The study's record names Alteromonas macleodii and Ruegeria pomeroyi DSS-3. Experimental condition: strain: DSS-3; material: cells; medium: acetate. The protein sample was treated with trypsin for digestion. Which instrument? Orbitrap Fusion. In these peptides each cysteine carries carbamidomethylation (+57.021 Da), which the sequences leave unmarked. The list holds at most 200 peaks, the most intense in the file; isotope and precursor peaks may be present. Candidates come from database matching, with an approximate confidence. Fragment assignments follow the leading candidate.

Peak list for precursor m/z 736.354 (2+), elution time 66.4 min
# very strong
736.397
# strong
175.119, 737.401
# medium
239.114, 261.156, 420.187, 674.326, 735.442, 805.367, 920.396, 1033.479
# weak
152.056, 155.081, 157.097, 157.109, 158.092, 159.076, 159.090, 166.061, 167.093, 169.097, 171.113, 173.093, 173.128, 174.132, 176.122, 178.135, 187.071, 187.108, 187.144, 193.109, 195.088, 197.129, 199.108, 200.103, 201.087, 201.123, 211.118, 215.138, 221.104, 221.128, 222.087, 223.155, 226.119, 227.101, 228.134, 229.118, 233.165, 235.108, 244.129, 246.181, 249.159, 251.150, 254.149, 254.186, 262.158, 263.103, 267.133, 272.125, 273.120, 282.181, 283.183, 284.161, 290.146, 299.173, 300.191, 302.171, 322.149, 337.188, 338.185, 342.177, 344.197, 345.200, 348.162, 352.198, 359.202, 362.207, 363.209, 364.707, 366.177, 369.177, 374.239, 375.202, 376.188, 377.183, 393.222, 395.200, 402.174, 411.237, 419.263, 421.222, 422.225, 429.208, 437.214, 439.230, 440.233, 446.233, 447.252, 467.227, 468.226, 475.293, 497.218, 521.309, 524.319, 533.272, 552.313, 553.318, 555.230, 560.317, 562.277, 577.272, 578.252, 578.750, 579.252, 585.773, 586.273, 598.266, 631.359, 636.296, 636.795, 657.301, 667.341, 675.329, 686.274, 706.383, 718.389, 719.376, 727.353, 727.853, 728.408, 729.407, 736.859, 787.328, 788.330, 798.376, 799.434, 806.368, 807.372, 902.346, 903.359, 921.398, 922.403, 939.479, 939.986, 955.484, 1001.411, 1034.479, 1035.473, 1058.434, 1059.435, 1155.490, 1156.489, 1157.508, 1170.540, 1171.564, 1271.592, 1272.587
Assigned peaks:
  157.109 y1-H2O
  158.092 y1-NH3
  173.128 a2
  174.132 a2 13C
  175.119 y1
  176.122 y1 13C
  201.123 b2
  211.118 int(TH-CO)
  221.104 int(TH-H2O)
  223.155 int(HI-CO)
  229.118 int(ID)
  239.114 int(TH)
  251.150 int(HI)
  272.125 int(SPS)
  284.161 b3-H2O
  302.171 b3
  342.177 y3-NH3
  352.198 int(THI)
  359.202 y3
  366.177 int(HID)
  411.237 a4
  421.222 b4-H2O
  422.225 b4-H2O 13C
  429.208 y4-NH3
  439.230 b4
  440.233 b4 13C
  446.233 y4
  467.227 int(THID)
  468.226 int(THID) 13C
  497.218 int(HIDM)
  524.319 a5
  552.313 b5
  553.318 b5 13C
  577.272 y5
  585.773 y10^2+
  586.273 y10^2+ 13C
  636.296 y11^2+
  636.795 y11^2+ 13C
  657.301 y6-NH3
  667.341 b6
  674.326 y6
  675.329 y6 13C
  727.353 prec-H2O^2+
  727.853 prec-H2O^2+ 13C
  798.376 b7
  805.367 y7
  806.368 y7 13C
  807.372 y7 13C2
  920.396 y8
  921.398 y8 13C
  922.403 y8 13C2
  1033.479 y9
  1034.479 y9 13C
  1035.473 y9 13C2
  1170.540 y10
  1271.592 y11
  1272.587 y11 13C
Peptide candidates:
1) TVTHIDMPMSPSR (prob. 0.99)
Formula: C61H102N18O20S2; Matched intensity: 35%; Bonds covered: 10 of 12; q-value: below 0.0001; From protein: Carbon monoxide dehydrogenase, large subunit (coxL-1, Q5LT95); Protein's organism: Ruegeria pomeroyi; Observed mass: 1470.693 Da
Likely also present: DAEPGVDTMCGYR, charge 2, m/z 735.80; its peaks: b2 187.071, y2 338.185, y3 395.200, y4 555.230, y5 686.274, y7 902.346, y8 1001.411, y9 1058.434, y10 1155.490